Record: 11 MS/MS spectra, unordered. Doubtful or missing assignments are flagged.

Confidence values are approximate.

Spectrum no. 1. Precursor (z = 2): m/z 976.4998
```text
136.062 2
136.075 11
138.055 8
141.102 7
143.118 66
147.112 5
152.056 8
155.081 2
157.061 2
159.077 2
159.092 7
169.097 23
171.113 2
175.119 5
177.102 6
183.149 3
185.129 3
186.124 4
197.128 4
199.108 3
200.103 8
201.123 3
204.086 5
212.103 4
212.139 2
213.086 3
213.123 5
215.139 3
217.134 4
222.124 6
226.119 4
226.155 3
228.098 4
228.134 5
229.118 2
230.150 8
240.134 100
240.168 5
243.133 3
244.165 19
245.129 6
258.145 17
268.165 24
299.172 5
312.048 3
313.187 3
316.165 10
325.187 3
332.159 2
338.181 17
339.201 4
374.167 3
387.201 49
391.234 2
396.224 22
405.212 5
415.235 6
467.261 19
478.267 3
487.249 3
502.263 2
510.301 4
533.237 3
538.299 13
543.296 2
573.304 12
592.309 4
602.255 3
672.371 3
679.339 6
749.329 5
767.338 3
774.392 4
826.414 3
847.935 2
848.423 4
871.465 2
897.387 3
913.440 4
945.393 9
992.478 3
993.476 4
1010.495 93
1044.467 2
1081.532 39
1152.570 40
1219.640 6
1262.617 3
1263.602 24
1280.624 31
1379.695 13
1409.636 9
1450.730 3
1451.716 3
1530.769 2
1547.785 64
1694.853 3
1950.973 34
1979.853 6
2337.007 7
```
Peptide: [Carbamidomethyl]-ISFPAVQAAPSFSNSFPK, 90%
Precursor mass error: +0.6 ppm; Share of listed intensity explained: 76%; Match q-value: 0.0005; Precursor neutral mass: 1950.985 Da
Peak assignments: [(141.102, "int. PA-CO"), (143.118, "a1"), (147.112, "y1"), (169.097, "int. PA"), (171.113, "b1"), (200.103, "int. QA"), (217.134, "int. FP-CO"), (226.155, "y2-H2O"), (228.134, "int. VQ"), (230.150, "a2"), (240.134, "b2-H2O"), (244.165, "y2"), (245.129, "int. FP"), (258.145, "b2"), (268.165, "int. PAV"), (299.172, "int. AVQ"), (316.165, "int. FPA"), (332.159, "int. SFP"), (387.201, "b3-H2O"), (391.234, "y3"), (396.224, "int. PAVQ"), (405.212, "b3"), (415.235, "int. FPAV"), (467.261, "int. PAVQA"), (478.267, "y4"), (502.263, "b4"), (533.237, "int. PSFSN"), (538.299, "int. PAVQAA"), (573.304, "b5"), (592.309, "y5"), (672.371, "b6"), (679.339, "y6"), (774.392, "y15^2"), (826.414, "y7"), (847.935, "y16^2"), (871.465, "b8"), (913.440, "y8"), (992.478, "y9-H2O"), (993.476, "y9-NH3"), (1010.495, "y9"), (1081.532, "y10"), (1152.570, "y11"), (1262.617, "y12-H2O"), (1263.602, "y12-NH3"), (1280.624, "y12"), (1379.695, "y13"), (1450.730, "y14"), (1530.769, "y15-NH3"), (1547.785, "y15"), (1694.853, "y16")]

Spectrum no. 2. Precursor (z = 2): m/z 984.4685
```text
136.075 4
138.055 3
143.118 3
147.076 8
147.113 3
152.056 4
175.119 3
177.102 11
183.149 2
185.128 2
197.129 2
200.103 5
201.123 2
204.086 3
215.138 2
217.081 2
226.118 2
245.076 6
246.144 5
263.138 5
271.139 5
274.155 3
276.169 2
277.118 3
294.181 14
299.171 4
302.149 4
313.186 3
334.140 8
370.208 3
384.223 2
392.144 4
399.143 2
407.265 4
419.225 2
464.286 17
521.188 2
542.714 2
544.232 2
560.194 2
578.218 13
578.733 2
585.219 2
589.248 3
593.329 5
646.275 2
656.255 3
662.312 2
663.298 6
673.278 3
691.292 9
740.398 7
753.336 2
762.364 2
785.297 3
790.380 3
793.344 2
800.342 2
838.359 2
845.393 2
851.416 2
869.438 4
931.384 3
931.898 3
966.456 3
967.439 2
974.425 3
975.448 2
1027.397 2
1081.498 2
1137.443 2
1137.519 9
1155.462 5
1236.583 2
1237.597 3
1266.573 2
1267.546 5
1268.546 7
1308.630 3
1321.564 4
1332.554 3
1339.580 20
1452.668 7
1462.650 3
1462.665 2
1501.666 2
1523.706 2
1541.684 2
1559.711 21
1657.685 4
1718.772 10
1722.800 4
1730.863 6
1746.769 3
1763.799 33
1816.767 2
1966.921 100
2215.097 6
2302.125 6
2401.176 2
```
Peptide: C[Carbamidomethyl]THWAEGGQGALALAQAVQ, 90%
Precursor mass error: -4.8 ppm; Share of listed intensity explained: 15%; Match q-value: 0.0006; Precursor neutral mass: 1966.922 Da; Termini: one end was not made by the enzyme
Peak assignments: [(147.076, "y1"), (246.144, "y2"), (299.171, "y3-H2O"), (399.143, "b3"), (542.714, "b10^2"), (585.219, "b4"), (656.255, "b5"), (785.297, "b6"), (1027.397, "b9"), (1137.443, "b11-H2O"), (1155.462, "b11"), (1268.546, "b12"), (1321.564, "b13-H2O"), (1339.580, "b13"), (1452.668, "b14"), (1523.706, "b15"), (1722.800, "b17")]

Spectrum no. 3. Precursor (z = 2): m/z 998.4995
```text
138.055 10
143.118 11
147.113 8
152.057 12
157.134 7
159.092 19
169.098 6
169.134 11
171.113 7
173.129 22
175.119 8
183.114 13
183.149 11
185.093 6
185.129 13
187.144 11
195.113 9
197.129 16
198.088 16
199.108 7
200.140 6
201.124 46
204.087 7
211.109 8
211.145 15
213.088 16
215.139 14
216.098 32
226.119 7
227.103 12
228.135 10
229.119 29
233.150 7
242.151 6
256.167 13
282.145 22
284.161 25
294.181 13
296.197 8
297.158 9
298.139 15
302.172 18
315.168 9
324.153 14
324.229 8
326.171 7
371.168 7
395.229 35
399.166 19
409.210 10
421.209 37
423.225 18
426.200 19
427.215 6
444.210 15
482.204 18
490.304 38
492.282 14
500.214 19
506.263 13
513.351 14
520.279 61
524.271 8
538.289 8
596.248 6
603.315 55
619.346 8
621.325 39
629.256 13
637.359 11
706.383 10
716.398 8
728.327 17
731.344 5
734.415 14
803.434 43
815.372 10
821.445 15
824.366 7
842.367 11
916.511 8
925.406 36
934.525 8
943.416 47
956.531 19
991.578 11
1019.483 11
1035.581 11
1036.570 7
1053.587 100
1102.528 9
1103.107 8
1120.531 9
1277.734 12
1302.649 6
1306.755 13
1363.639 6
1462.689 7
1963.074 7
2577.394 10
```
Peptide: EVSQPDWTPPPEVTLSLT, 90%
Precursor mass error: +0.4 ppm; Share of listed intensity explained: 43%; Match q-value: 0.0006; Precursor neutral mass: 1994.984 Da; Termini: one end was not made by the enzyme
Peak assignments: [(159.092, "imm W"), (201.124, "a2"), (211.109, "b2-H2O"), (215.139, "y2-H2O"), (229.119, "b2"), (233.150, "y2"), (297.158, "int. VSQ-H2O"), (298.139, "b3-H2O"), (302.172, "y3-H2O"), (315.168, "int. VSQ"), (324.153, "int. PPE"), (326.171, "int. PEV"), (399.166, "int. PDW"), (421.209, "int. PPPE"), (423.225, "int. PPEV"), (426.200, "b4-H2O"), (444.210, "b4"), (500.214, "int. PDWT"), (520.279, "int. PPPEV"), (524.271, "int. PPEVT"), (621.325, "int. PPPEVT"), (637.359, "int. PPEVTL"), (824.366, "b7-H2O"), (842.367, "b7"), (925.406, "b8-H2O"), (943.416, "b8"), (956.531, "y9"), (1035.581, "y10-H2O"), (1053.587, "y10"), (1462.689, "b13")]

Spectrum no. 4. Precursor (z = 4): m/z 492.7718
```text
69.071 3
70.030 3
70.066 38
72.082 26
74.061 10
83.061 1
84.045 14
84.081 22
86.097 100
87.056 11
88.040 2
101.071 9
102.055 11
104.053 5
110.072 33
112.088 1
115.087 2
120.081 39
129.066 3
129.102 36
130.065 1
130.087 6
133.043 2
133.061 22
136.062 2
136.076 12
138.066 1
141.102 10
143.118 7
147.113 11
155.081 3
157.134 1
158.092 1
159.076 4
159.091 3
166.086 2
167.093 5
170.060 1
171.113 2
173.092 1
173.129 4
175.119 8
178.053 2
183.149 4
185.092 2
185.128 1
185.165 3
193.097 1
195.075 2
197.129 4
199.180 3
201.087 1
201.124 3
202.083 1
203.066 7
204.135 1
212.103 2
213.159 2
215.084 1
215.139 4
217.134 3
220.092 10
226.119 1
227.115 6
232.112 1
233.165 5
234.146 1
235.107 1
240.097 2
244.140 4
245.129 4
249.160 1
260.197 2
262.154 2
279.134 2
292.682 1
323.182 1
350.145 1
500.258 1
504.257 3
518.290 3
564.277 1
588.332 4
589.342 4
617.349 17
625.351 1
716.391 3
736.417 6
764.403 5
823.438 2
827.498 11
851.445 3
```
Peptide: not identified
Precursor neutral mass: 1967.058 Da

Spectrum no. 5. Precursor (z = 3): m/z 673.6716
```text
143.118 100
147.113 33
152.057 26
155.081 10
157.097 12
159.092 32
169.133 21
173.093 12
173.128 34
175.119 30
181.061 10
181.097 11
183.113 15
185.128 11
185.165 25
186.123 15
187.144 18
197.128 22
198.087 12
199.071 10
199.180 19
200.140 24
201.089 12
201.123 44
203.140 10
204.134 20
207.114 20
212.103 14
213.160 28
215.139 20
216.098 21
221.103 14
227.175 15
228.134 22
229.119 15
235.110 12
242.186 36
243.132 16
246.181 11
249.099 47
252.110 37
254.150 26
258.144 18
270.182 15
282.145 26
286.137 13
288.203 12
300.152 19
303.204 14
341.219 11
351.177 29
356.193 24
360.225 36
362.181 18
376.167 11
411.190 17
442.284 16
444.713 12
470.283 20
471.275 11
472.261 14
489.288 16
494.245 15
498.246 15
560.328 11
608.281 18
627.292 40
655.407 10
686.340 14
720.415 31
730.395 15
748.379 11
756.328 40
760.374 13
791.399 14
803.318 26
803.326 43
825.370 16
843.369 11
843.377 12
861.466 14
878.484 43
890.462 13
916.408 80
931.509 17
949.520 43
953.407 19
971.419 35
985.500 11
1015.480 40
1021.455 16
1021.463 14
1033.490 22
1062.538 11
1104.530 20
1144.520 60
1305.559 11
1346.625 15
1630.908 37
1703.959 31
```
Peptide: [Carbamidomethyl]-GHVFEESQVAGTPMFVVK, 55%; alternatively GH[Carbamidomethyl]VFEESQVAGTPMFVVK, 20%
Positional isomers that this scan does not fully resolve.
Precursor neutral mass: 2017.993 Da
Peak assignments, taking the likeliest candidate: [(147.113, "y1"), (173.128, "y3^2"), (228.134, "int. VAG"), (246.181, "y2"), (252.110, "b2"), (351.177, "b3"), (356.193, "int. QVAG"), (376.167, "int. PMF"), (498.246, "b4"), (627.292, "b5"), (720.415, "y6"), (756.328, "b6"), (843.369, "b7"), (861.466, "y8-NH3"), (878.484, "y8"), (931.509, "y9-H2O"), (949.520, "y9"), (953.407, "b8-H2O"), (971.419, "b8")]

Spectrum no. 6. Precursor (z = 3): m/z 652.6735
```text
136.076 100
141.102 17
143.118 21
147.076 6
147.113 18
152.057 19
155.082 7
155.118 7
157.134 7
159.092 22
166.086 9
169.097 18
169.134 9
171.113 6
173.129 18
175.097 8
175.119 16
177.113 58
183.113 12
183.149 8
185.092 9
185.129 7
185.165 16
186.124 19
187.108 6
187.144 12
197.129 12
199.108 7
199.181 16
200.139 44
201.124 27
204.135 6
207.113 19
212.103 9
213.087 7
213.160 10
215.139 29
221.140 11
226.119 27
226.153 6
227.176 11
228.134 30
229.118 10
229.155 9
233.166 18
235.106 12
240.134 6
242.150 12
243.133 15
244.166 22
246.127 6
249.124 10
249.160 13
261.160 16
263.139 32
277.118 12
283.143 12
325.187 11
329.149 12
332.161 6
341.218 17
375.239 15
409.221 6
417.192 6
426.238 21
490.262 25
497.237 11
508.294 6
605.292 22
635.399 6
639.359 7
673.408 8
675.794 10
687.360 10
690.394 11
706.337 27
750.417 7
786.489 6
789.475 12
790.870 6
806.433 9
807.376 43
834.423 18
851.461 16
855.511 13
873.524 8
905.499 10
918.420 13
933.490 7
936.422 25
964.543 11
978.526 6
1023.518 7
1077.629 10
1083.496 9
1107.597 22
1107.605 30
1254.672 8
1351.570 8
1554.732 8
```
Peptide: [Carbamidomethyl]-KLFIGGLSFETTDDSLR, 50%; alternatively K[Carbamidomethyl]LFIGGLSFETTDDSLR, 20%
Positional isomers that this scan does not fully resolve.
Precursor neutral mass: 1954.999 Da
Peak assignments, taking the likeliest candidate: [(141.102, "b2-H2O^2"), (175.119, "y1"), (186.124, "b1"), (375.239, "y3"), (490.262, "y4"), (605.292, "y5"), (673.408, "b6"), (706.337, "y6"), (786.489, "b7"), (807.376, "y7"), (855.511, "b8-H2O"), (873.524, "b8"), (918.420, "y8-H2O"), (936.422, "y8"), (1083.496, "y9")]

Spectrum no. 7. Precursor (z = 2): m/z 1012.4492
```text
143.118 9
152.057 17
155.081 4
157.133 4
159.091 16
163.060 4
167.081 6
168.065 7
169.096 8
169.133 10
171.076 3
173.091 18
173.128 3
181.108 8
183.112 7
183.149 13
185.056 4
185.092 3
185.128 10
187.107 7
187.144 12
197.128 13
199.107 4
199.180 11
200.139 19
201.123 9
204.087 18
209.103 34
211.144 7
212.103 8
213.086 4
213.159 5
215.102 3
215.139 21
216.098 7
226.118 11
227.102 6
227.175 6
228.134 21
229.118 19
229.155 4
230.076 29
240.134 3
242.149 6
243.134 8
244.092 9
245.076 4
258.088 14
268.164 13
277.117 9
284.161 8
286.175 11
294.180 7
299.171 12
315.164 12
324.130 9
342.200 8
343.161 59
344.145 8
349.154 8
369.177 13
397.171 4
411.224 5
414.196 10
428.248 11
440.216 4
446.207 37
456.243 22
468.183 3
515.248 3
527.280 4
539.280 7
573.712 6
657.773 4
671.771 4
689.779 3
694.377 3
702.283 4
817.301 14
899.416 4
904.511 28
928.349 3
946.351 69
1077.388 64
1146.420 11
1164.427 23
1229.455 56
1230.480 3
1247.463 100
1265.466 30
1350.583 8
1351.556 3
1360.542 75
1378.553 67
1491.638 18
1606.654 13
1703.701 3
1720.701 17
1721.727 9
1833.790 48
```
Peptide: HADGSFSDEMSTILDNLAT, 99%
Precursor mass error: -0.1 ppm; Share of listed intensity explained: 65%; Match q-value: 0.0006; Precursor neutral mass: 2022.884 Da; Termini: one end was not made by the enzyme
Peak assignments: [(157.133, "int. LA-CO"), (173.091, "y2-H2O"), (181.108, "a2"), (185.128, "int. LA"), (187.144, "int. TI-CO"), (197.128, "int. TI-H2O"), (199.180, "int. IL-CO"), (200.139, "int. NL-CO"), (201.123, "int. LD-CO"), (209.103, "b2"), (215.139, "int. TI"), (227.175, "int. IL"), (228.134, "int. NL"), (229.118, "int. LD"), (230.076, "int. DN"), (244.092, "int. ADG"), (245.076, "int. DE"), (286.175, "y3-H2O"), (299.171, "int. NLA"), (324.130, "b3"), (342.200, "int. ILD"), (343.161, "int. LDN"), (414.196, "int. DNLA"), (456.243, "int. ILDN"), (468.183, "b5"), (515.248, "y5-H2O"), (573.712, "b11-H2O^2"), (689.779, "b13^2"), (702.283, "b7"), (817.301, "b8"), (928.349, "b9-H2O"), (946.351, "b9"), (1077.388, "b10"), (1146.420, "b11-H2O"), (1164.427, "b11"), (1247.463, "b12-H2O"), (1265.466, "b12"), (1360.542, "b13-H2O"), (1378.553, "b13"), (1491.638, "b14"), (1606.654, "b15"), (1720.701, "b16"), (1833.790, "b17")]

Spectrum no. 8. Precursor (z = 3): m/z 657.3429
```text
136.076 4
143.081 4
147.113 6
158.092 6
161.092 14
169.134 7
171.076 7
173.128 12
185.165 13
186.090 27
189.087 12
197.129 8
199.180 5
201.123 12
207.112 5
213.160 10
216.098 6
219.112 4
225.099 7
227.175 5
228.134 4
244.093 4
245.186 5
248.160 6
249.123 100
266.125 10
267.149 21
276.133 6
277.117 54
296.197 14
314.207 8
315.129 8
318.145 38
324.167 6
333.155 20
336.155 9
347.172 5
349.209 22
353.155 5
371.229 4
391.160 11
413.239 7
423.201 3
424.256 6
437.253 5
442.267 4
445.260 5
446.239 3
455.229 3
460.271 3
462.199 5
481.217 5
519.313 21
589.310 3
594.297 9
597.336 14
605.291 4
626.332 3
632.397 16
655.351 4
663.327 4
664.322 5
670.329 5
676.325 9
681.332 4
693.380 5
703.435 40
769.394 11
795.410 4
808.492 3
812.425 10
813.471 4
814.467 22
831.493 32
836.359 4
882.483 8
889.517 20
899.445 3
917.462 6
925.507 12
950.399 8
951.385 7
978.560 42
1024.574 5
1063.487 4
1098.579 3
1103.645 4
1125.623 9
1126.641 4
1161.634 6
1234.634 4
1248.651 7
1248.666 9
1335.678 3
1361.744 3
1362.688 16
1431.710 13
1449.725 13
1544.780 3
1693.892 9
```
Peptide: FENAFLSHVISQHQSLL, 99%
Precursor mass error: +0.6 ppm; Share of listed intensity explained: 30%; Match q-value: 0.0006; Precursor neutral mass: 1969.007 Da; Termini: one end was not made by the enzyme
Peak assignments: [(227.175, "y2-H2O"), (245.186, "y2"), (249.123, "a2"), (277.117, "b2"), (314.207, "y3-H2O"), (315.129, "int. ENA"), (324.167, "int. SHV"), (333.155, "int. NAF"), (353.155, "int. SQH"), (391.160, "b3"), (442.267, "y4-H2O"), (446.239, "int. NAFL"), (460.271, "y4"), (462.199, "b4"), (481.217, "int. SQHQ"), (597.336, "y5"), (812.425, "y7"), (925.507, "y8"), (1024.574, "y9"), (1161.634, "y10"), (1248.666, "y11"), (1361.744, "y12"), (1693.892, "y15")]

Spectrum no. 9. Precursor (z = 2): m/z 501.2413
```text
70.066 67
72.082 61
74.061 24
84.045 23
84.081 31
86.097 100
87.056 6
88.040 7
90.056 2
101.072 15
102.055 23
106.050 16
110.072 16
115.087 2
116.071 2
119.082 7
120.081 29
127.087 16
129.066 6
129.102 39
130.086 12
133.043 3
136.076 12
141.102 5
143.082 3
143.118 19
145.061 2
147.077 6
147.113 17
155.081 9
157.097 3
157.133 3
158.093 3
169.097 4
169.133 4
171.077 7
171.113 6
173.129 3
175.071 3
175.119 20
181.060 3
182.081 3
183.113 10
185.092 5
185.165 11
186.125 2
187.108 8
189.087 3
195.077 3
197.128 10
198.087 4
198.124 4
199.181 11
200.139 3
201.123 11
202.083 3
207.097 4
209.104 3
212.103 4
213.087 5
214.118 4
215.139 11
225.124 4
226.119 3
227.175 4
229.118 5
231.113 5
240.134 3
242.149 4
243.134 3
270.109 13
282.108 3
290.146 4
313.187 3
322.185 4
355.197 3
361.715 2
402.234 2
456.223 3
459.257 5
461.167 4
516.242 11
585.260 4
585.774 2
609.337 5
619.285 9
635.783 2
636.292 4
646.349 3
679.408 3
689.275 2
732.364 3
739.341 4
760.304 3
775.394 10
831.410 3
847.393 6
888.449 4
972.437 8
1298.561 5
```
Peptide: GPDIC[Carbamidomethyl]GPGTK, 75%
Precursor neutral mass: 1000.468 Da
Peak assignments: [(70.066, "imm P"), (74.061, "imm T"), (84.081, "imm K-NH3"), (86.097, "imm L/I"), (88.040, "imm D"), (127.087, "a2"), (129.102, "y1-H2O"), (130.086, "y1-NH3"), (133.043, "imm C(cam)"), (147.113, "y1"), (155.081, "b2"), (212.103, "int. GPG"), (270.109, "b3"), (402.234, "y4"), (459.257, "y5"), (619.285, "y6"), (732.364, "y7"), (847.393, "y8")]

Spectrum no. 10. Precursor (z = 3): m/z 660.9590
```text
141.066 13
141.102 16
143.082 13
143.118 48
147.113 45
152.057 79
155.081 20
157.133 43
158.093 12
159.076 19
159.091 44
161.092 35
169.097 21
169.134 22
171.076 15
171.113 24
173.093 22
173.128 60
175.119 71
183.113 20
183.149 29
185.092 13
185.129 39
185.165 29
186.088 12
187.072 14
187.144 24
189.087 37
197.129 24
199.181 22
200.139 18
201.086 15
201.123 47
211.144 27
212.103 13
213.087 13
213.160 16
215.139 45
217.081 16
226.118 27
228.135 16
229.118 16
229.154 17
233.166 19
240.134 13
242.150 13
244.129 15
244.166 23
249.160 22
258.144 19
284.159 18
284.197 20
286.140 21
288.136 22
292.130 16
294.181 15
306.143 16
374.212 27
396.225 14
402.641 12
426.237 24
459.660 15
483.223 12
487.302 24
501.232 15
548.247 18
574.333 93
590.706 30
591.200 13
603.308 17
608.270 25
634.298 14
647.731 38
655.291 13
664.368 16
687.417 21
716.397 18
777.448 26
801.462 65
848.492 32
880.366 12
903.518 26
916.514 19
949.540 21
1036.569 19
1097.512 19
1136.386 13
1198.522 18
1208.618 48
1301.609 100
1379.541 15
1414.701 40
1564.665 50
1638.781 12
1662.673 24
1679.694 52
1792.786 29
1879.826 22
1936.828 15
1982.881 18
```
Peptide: TSIDAYDNFDNISLAQR with a calcium ion in place of two protons (+37.947 Da); the site is not settled, 90%
Precursor neutral mass: 1979.855 Da
Peak assignments: [(158.093, "y1-NH3"), (161.092, "a2"), (171.076, "b2-H2O"), (175.119, "y1"), (189.087, "b2"), (284.159, "b3-H2O"), (374.212, "y3"), (487.302, "y4"), (574.333, "y5"), (608.270, "y10^2"), (655.291, "prec-NH3^3"), (687.417, "y6"), (801.462, "y7"), (880.366, "b8"), (1198.522, "y10-NH3"), (1564.665, "y13"), (1662.673, "y14-NH3"), (1679.694, "y14"), (1792.786, "y15"), (1879.826, "y16")]

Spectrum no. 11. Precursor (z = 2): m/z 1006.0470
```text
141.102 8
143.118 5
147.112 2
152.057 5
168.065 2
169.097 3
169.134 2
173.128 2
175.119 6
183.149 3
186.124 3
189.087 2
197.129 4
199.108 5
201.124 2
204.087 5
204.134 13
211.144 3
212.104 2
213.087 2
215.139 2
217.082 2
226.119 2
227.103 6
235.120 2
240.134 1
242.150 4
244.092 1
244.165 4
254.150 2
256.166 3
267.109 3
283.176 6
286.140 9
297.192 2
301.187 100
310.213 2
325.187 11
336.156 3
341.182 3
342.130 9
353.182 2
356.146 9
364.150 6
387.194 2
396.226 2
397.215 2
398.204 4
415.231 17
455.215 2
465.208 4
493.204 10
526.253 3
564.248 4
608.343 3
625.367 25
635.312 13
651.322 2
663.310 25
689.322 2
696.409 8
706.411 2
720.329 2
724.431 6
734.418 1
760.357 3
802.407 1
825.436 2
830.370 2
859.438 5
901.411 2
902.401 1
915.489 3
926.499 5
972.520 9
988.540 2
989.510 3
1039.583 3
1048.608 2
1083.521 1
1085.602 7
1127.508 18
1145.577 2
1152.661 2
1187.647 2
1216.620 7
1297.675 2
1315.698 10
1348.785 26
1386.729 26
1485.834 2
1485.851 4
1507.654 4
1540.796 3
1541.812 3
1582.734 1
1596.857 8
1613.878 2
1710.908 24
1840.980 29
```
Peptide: unidentified
Precursor neutral mass: 2010.079 Da

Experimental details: Origin (species): Mus musculus. Peptides were produced with trypsin as the protease. Instrument | timsTOF. Processing: isotope clusters collapsed and converted to charge 1; other peaks left as measured.